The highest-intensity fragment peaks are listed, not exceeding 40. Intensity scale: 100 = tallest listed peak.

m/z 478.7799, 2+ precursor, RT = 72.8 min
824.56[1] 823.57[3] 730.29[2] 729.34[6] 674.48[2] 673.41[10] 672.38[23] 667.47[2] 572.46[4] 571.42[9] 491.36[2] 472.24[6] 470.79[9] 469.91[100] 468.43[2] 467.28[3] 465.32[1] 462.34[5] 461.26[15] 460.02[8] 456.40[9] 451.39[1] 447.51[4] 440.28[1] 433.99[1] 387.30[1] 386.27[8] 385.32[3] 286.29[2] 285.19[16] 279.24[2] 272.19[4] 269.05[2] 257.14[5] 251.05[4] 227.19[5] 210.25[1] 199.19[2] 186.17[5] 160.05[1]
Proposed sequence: (+57.02)-AKEVSPIR
Probability correct: 0.35
Other possibilities: AK(+57.02)EVSPIR (0.15)
Too few site-determining ions to place the modification firmly.
Neutral mass: 955.545 Da
Peak annotations (first sequence):
257.14: b2
385.32: y3
386.27: b3
387.30: b3 isotope
467.28: b4-H2O
469.91: p-H2O 2+
472.24: y4
571.42: y5

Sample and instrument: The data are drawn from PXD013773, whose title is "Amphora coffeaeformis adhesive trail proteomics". Sample source (organism): Amphora coffeiformis. Sample details: material: adhesive trail material. Proteins were subjected to digestion with trypsin. The data were collected using CID fragmentation. Fragment masses are of low resolution, good to about 0.5 m/z.